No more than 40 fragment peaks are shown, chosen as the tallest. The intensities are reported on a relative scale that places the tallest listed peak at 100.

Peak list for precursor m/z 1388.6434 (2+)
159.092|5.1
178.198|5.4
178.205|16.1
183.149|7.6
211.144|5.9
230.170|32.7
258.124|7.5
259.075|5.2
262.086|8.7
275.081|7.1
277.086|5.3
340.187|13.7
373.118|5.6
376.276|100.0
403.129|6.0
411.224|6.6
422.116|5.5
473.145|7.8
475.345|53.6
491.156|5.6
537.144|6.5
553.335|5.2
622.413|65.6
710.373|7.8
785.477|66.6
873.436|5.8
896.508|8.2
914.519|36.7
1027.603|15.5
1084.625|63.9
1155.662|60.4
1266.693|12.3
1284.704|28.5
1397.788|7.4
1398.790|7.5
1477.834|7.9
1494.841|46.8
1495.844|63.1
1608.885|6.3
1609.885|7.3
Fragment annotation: y1 +K[+229.1629] 376.276, y2 +V 475.345, y3 +F 622.413, y4 +Y 785.477, y5 +E 914.519, y6 +L 1027.603, y7 +G 1084.625, y8 +A 1155.662, y9 +E 1284.704, y10 +L 1397.788, y11 +P 1494.841, y12 +N 1608.885, b2 +AW 258.124, y5-H2O 896.508, y9-H2O 1266.693, int(PL-CO) 183.149, int(PL) 211.144, int(EM[+15.9949]-H2O) 259.075, int(M[+15.9949]N) 262.086, int(NC[+57.0215]) 275.081, int(EM[+15.9949]) 277.086, int(PLE) 340.187, int(PLEA) 411.224, int(M[+15.9949]NC[+57.0215]) 422.116, int(NC[+57.0215]DT) 491.156, int(M[+15.9949]NC[+57.0215]D) 537.144, imm(W) 159.092, tag ion 230.170, y10 M+1 1398.790, y11 M+1 1495.844, y12 M+1 1609.885
What it could be:
1. AWGSEM[+15.9949]NC[+57.0215]DTNPLEAGLEYFVK[+229.1629] 0.99
Theoretical neutral mass: 2775.2723 Da
Precursor mass error: -0.0 ppm
Matched intensity: 92%
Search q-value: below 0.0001
Source protein: Dimethylglycine dehydrogenase, mitochondrial (Dmgdh, Q9DBT9)
Protein's organism: Mus musculus
Neutral mass: 2775.272 Da
Stretches of unproven order: A1-W2, G3-T10

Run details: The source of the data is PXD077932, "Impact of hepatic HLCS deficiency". The sample is from Mus musculus. Sample details: run type: fraction series; material: liver; genotype: Hlcs floxed; time: 24 h fasted; tmt mix: eGFP-injected control and iCre-injected Hlcs liver knockout; fraction: 13. Enzymatic digestion was performed using trypsin. Fragmentation: HCD; instrument: Orbitrap Fusion Lumos.